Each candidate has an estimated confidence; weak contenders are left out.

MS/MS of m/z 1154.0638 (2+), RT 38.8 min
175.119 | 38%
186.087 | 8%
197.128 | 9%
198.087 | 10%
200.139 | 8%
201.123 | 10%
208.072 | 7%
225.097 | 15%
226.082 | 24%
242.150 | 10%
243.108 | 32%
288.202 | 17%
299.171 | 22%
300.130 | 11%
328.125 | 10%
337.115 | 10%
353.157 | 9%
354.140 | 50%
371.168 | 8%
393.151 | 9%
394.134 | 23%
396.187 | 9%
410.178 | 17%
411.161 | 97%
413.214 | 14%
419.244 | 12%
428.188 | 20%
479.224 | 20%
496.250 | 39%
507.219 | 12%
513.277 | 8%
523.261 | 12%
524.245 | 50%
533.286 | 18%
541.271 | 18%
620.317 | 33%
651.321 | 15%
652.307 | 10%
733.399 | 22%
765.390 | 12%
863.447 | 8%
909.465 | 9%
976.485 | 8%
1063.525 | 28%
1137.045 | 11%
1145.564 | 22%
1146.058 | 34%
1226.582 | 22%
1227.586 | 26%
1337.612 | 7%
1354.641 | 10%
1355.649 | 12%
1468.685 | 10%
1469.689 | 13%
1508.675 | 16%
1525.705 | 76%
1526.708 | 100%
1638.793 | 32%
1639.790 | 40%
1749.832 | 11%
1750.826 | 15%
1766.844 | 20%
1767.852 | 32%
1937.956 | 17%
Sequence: QNQGIQIGNQYSNELSNMLR
Conf.: 0.99
Chemical formula: C95H155N31O34S | Precursor mass error: +2.5 ppm | Bond coverage: 17 of 19 | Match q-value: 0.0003 | Neutral mass: 2306.113 Da | Residues the ladder does not order: Q1-N2, N13-E14
Matched peaks:
* 175.119 = y1
* 186.087 = int QG
* 201.123 = int LS
* 225.097 = b2-H2O
* 226.082 = b2-NH3
* 242.150 = int IQ
* 243.108 = b2
* 288.202 = y2
* 299.171 = int QGI
* 300.130 = int NQG
* 353.157 = b3-H2O
* 354.140 = b3-NH3
* 371.168 = b3
* 410.178 = b4-H2O
* 411.161 = b4-NH3
* 413.214 = int NQGI
* 419.244 = y3
* 428.188 = b4
* 513.277 = a5
* 523.261 = b5-H2O
* 524.245 = b5-NH3
* 533.286 = y4
* 541.271 = b5
* 620.317 = y5
* 651.321 = b6-H2O
* 652.307 = b6-NH3
* 733.399 = y6
* 765.390 = b7-NH3
* 976.485 = y8
* 1063.525 = y9
* 1226.582 = y10
* 1227.586 = y10 iso1
* 1337.612 = y11-NH3
* 1354.641 = y11
* 1355.649 = y11 iso1
* 1468.685 = y12
* 1469.689 = y12 iso1
* 1508.675 = y13-NH3
* 1525.705 = y13
* 1526.708 = y13 iso1
* 1638.793 = y14
* 1639.790 = y14 iso1
* 1749.832 = y15-NH3
* 1750.826 = y15-NH3 iso1
* 1766.844 = y15
* 1767.852 = y15 iso1

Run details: Digest: trypsin. Fragment spectra were generated by HCD and measured on Q Exactive.